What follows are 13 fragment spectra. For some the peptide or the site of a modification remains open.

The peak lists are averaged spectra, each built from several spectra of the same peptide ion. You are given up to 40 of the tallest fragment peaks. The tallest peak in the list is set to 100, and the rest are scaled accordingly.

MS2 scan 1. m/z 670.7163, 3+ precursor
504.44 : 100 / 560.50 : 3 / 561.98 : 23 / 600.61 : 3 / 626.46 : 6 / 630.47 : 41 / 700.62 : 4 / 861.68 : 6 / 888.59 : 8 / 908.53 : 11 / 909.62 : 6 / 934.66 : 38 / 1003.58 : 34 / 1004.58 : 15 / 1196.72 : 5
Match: (+144.10)-K(+144.10)GLTAEDVNEAFRK(+144.10)
Confidence in the match: probable, 90%
PTMs: an iTRAQ 4-plex tag on the N-terminus, an iTRAQ 4-plex tag on K1 and an iTRAQ 4-plex tag on K14; Share of listed intensity explained: 67%
Fragment ions:
  504.44 y7^2
  561.98 y8^2
  626.46 y9^2
  888.59 b6
  908.53 y6
  909.62 y6 isotope
  1003.58 b7
  1004.58 b7 isotope

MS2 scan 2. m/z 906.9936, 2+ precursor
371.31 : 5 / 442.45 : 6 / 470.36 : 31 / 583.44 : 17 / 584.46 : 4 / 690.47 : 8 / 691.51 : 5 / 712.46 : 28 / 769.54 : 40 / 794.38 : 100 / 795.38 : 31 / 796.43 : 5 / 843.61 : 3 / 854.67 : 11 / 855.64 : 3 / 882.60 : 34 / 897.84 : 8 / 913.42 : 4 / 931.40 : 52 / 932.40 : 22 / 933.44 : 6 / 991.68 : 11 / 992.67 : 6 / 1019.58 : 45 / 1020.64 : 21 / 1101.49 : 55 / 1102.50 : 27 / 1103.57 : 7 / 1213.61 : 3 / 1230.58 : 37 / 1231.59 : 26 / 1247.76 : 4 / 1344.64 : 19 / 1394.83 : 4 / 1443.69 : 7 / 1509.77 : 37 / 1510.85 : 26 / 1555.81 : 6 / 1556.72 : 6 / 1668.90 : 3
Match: (+144.10)-ILVIEGLHPMFDER
Confidence in the match: confident, 99%
PTMs: an iTRAQ 4-plex tag on the N-terminus; Share of listed intensity explained: 91%
Fragment ions:
  371.31 b2
  442.45 a3
  470.36 b3
  583.44 b4
  584.46 b4 isotope
  712.46 b5
  769.54 b6
  794.38 y6
  795.38 y6 isotope
  854.67 a7
  882.60 b7
  897.84 precursor-H2O^2
  913.42 y7-H2O
  931.40 y7
  932.40 y7 isotope
  991.68 a8
  1019.58 b8
  1020.64 b8 isotope
  1101.49 y9
  1102.50 y9 isotope
  1213.61 y10-NH3
  1230.58 y10
  1231.59 y10 isotope
  1247.76 b10
  1394.83 b11
  1509.77 b12
  1510.85 b12 isotope
  1555.81 y13
  1556.72 y13 isotope

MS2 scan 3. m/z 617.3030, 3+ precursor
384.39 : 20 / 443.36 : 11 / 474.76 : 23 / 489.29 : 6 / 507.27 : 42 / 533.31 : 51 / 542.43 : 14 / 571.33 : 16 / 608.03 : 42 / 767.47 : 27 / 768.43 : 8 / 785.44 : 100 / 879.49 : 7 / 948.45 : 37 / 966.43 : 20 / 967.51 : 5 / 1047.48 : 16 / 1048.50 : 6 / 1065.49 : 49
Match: (+144.10)-ELFETDSVYDSEK(+144.10)
Confidence in the match: probable, 90%
PTMs: an iTRAQ 4-plex tag on the N-terminus and an iTRAQ 4-plex tag on K13; Share of listed intensity explained: 72%
Fragment ions:
  474.76 b7-H2O^2
  489.29 y3-H2O
  507.27 y3
  533.31 b8^2
  785.44 y5
  879.49 b6
  948.45 b7-H2O
  966.43 b7
  967.51 b7 isotope
  1047.48 b8-H2O
  1048.50 b8-H2O isotope
  1065.49 b8

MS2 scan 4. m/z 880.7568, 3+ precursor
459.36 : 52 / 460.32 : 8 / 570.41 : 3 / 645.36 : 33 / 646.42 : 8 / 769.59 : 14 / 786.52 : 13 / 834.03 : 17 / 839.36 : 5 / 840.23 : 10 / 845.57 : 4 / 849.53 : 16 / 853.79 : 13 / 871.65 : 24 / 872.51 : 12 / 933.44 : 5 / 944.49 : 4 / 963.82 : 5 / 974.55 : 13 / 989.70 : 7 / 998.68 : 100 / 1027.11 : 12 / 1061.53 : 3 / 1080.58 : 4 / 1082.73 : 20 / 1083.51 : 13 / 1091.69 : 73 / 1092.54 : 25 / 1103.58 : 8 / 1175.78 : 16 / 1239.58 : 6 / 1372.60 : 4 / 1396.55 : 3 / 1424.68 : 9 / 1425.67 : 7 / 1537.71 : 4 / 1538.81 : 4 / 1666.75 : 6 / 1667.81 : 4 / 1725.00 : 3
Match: (+144.10)-M(+15.99)GINPIM(+15.99)M(+15.99)SAGELESGNAGEPAK(+144.10)
Confidence in the match: probable, 90%
PTMs: an iTRAQ 4-plex tag on the N-terminus, oxidation on M1, oxidation on M7, oxidation on M8 and an iTRAQ 4-plex tag on K23; Share of listed intensity explained: 75%
Fragment ions:
  459.36 y3
  460.32 y3 isotope
  570.41 y4-H2O
  645.36 y5
  646.42 y5 isotope
  769.59 b13^2
  786.52 b6
  834.03 b14^2
  845.57 y16-H2O^2
  933.44 b7
  974.55 y9
  989.70 b18-H2O^2
  998.68 b18^2
  1027.11 b19^2
  1080.58 b8
  1082.73 b20-H2O^2
  1091.69 b20^2
  1103.58 y10
  1175.78 b22^2
  1424.68 b12
  1425.67 b12 isotope
  1537.71 b13
  1538.81 b13 isotope
  1666.75 b14
  1667.81 b14 isotope

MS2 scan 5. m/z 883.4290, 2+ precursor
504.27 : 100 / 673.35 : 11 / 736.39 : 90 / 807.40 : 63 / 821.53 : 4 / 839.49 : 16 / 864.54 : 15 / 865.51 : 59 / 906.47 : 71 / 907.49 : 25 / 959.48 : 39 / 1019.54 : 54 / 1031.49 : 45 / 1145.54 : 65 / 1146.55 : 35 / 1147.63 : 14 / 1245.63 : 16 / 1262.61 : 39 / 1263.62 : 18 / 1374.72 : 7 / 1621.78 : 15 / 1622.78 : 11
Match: (+144.10)-TM(+15.99)EVDAVIGADGANSR
Confidence in the match: probable, 90%
PTMs: an iTRAQ 4-plex tag on the N-terminus and oxidation on M2; Share of listed intensity explained: 79%
Fragment ions:
  504.27 y5
  673.35 y7-NH3
  736.39 b5
  807.40 b6
  906.47 b7
  907.49 b7 isotope
  959.48 y10
  1019.54 b8
  1145.54 y12
  1146.55 y12 isotope
  1147.63 b10
  1245.63 b11-NH3
  1262.61 b11
  1263.62 b11 isotope

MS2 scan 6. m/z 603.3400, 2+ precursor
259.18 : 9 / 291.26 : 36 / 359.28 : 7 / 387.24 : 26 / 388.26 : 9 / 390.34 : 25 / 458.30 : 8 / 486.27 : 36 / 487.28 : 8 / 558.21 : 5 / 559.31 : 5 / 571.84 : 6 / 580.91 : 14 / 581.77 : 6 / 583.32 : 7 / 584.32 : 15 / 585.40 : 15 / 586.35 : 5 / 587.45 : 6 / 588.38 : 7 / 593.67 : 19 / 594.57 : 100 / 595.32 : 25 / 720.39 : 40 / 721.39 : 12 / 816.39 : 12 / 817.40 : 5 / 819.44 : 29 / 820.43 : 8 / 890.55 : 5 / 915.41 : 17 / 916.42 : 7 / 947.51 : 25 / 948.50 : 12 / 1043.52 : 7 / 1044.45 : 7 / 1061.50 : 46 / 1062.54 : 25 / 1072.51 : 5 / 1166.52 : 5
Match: (+144.10)-NGAVDSQVK(+144.10)
Confidence in the match: confident, 99%
PTMs: an iTRAQ 4-plex tag on the N-terminus and an iTRAQ 4-plex tag on K9; Share of listed intensity explained: 70%
Fragment ions:
  259.18 b1
  291.26 y1
  359.28 a3
  387.24 b3
  388.26 b3 isotope
  390.34 y2
  458.30 a4
  486.27 b4
  487.28 b4 isotope
  583.32 b5-H2O
  584.32 b5-NH3
  587.45 y4-H2O
  588.38 y4-NH3
  594.57 precursor-H2O^2
  720.39 y5
  721.39 y5 isotope
  816.39 b7
  817.40 b7 isotope
  819.44 y6
  820.43 y6 isotope
  890.55 y7
  915.41 b8
  916.42 b8 isotope
  947.51 y8
  948.50 y8 isotope

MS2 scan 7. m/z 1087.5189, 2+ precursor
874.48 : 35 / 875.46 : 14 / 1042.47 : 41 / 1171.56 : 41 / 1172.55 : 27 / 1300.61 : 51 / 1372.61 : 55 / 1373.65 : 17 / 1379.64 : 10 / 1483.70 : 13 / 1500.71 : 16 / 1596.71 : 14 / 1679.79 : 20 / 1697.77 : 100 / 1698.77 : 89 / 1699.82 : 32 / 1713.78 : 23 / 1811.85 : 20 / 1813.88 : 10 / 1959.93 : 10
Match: (+144.10)-AFNPTQAEETYSMVTANR
Confidence in the match: probable, 90%
PTMs: an iTRAQ 4-plex tag on the N-terminus; Share of listed intensity explained: 78%
Fragment ions:
  874.48 b7
  875.46 b7 isotope
  1042.47 y9
  1171.56 y10
  1172.55 y10 isotope
  1300.61 y11
  1379.64 b11-NH3
  1483.70 b12
  1596.71 b13-H2O
  1679.79 y15-H2O
  1697.77 y15
  1698.77 y15 isotope
  1713.78 b14
  1811.85 y16

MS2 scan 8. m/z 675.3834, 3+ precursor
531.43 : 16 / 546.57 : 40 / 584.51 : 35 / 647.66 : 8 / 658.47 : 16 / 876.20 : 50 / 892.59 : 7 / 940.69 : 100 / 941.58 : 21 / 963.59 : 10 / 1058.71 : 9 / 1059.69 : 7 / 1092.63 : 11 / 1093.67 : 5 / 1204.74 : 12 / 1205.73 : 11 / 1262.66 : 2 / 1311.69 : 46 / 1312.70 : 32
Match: (+144.10)-EGITK(+144.10)DEAEEAK(+144.10)K(+144.10)
Confidence in the match: probable, 90%
PTMs: an iTRAQ 4-plex tag on the N-terminus, an iTRAQ 4-plex tag on K5, an iTRAQ 4-plex tag on K12 and an iTRAQ 4-plex tag on K13; Share of listed intensity explained: 40%
Fragment ions:
  531.43 b7^2
  546.57 y7^2
  584.51 y12^3
  876.20 y12^2
  892.59 y5
  963.59 y6
  1092.63 y7
  1093.67 y7 isotope

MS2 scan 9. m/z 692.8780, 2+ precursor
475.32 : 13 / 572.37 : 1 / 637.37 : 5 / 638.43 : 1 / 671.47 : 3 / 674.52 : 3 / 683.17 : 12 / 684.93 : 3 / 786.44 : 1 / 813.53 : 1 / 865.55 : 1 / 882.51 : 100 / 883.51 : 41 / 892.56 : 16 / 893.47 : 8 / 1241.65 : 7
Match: (+144.10)-NLMPGGVNSPVR
Confidence in the match: probable, 90%
PTMs: an iTRAQ 4-plex tag on the N-terminus; Share of listed intensity explained: 73%
Fragment ions:
  475.32 a3
  671.47 y6
  813.53 b7
  865.55 y9-NH3
  882.51 y9
  883.51 y9 isotope

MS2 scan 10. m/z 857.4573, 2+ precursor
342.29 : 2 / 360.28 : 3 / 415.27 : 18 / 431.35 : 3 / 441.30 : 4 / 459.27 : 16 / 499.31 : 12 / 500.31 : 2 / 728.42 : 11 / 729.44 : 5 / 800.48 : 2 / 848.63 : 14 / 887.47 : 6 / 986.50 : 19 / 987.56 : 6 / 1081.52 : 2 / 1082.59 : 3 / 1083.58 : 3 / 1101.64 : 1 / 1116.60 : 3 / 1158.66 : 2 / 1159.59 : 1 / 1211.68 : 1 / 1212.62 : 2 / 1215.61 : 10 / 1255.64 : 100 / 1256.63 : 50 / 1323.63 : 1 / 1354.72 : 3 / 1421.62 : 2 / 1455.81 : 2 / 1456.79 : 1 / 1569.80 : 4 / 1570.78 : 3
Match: (+144.10)-NTVPGDVSAMVPGGIR
Confidence in the match: confident, 99%
PTMs: an iTRAQ 4-plex tag on the N-terminus; Share of listed intensity explained: 89%
Fragment ions:
  342.29 b2-H2O
  360.28 b2
  431.35 a3
  441.30 b3-H2O
  459.27 b3
  499.31 y5
  500.31 y5 isotope
  728.42 b6
  729.44 y7
  800.48 y8
  848.63 precursor-H2O^2
  887.47 y9
  986.50 y10
  987.56 y10 isotope
  1083.58 y11-H2O
  1101.64 y11
  1116.60 b10
  1158.66 y12
  1159.59 y12 isotope
  1215.61 b11
  1255.64 y13
  1256.63 y13 isotope
  1354.72 y14
  1455.81 y15
  1456.79 y15 isotope

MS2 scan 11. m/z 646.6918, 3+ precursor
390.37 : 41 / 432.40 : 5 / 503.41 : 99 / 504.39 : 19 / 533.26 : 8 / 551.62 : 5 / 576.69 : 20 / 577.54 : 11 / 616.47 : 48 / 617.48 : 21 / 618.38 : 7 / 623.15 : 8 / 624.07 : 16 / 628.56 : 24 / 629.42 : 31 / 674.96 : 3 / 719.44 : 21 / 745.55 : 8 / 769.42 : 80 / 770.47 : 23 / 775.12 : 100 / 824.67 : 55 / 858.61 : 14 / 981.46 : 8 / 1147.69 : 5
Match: (+144.10)-YTGGM(+15.99)VPDVNQIIVK(+144.10)
Confidence in the match: probable, 90%
PTMs: an iTRAQ 4-plex tag on the N-terminus, oxidation on M5 and an iTRAQ 4-plex tag on K15; Share of listed intensity explained: 78%
Fragment ions:
  390.37 y2
  503.41 y3
  504.39 y3 isotope
  576.69 y9-H2O^2 or y9-NH3^2
  616.47 y4
  617.48 y4 isotope
  769.42 b6
  770.47 b6 isotope
  775.12 b13^2
  824.67 b14^2
  858.61 y6
  981.46 b8

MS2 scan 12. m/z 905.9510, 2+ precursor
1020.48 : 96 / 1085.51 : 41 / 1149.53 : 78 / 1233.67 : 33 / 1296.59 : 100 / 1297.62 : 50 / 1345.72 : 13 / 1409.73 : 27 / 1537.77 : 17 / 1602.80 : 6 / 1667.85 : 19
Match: (+144.10)-EQIFEMPTGGAAIM(+15.99)R
Confidence in the match: possible, 45%
Not ruled out: (+144.10)-EQIFEM(+15.99)PTGGAAIMR [possible, 40%]
Fragment ions for the first candidate:
  1020.48 y10
  1149.53 y11
  1296.59 y12
  1297.62 y12 isotope
  1409.73 y13
  1537.77 y14

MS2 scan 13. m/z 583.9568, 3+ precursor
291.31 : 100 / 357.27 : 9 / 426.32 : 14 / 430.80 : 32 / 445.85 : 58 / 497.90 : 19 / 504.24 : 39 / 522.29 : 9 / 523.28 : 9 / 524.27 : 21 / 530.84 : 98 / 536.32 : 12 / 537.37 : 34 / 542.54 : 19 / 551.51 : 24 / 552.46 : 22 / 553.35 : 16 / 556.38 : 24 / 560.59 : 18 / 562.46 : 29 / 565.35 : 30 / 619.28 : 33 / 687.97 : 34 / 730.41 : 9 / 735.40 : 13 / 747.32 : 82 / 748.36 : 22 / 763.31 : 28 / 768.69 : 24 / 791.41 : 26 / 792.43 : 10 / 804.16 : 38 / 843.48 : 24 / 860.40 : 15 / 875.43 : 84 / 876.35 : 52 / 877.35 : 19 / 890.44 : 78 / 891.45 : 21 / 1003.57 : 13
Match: (+144.10)-TMEVDAVIGADGANSR
Confidence in the match: probable, 90%
PTMs: an iTRAQ 4-plex tag on the N-terminus; Share of listed intensity explained: 44%
Fragment ions:
  430.80 y9^2
  445.85 b7^2
  504.24 y5
  530.84 b9^2
  619.28 y6
  687.97 b13^2
  747.32 y8
  748.36 y8 isotope
  791.41 b6
  792.43 b6 isotope
  860.40 y9
  890.44 b7
  891.45 b7 isotope
  1003.57 b8

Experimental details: The sample comes from Arabidopsis thaliana. Fragmentation was done with CID. The fragment scans are low resolution (about ±0.5 m/z).